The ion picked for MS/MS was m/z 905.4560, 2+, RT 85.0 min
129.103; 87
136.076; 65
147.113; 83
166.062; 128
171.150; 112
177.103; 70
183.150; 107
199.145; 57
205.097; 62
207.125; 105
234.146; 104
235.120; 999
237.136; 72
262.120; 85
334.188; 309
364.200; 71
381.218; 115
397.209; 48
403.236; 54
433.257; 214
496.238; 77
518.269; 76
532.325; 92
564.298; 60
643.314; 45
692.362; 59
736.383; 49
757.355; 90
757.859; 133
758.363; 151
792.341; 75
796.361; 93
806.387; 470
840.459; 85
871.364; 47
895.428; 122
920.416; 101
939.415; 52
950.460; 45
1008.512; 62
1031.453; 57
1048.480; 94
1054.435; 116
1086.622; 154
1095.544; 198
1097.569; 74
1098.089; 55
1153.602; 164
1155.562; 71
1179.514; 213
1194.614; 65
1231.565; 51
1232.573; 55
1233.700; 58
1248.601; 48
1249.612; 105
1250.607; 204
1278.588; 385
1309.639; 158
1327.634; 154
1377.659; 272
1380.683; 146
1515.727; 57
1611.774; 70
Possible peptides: {"VVPHVVMQYNFDFSK": "near certain"}
PTMs: none; Formula: C85H124N20O22S; Observed mass: 1808.897 Da
Marked peaks:
* 129.103 = y1-H2O
* 136.076 = Imm-Y
* 147.113 = y1
* 171.150 = a2
* 199.145 = b2
* 234.146 = y2
* 334.188 = internal VPH
* 381.218 = y3
* 433.257 = b4
* 496.238 = y4
* 518.269 = b9-H2O^2+
* 532.325 = b5
* 564.298 = internal PHVVM
* 643.314 = y5
* 757.355 = y6
* 757.859 = y12^2+
* 758.363 = y12^2+ M+1
* 806.387 = y13^2+
* 920.416 = y7
* 1031.453 = y8-NH3
* 1048.480 = y8
* 1179.514 = y9
* 1278.588 = y10
* 1377.659 = y11
* 1611.774 = y13

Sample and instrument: The material is from Homo sapiens. Sample details: treatment: SP1 motif DNA; method: label-free; digestion: trypsin and LysC. Protease used: trypsin. Fragmentation by HCD.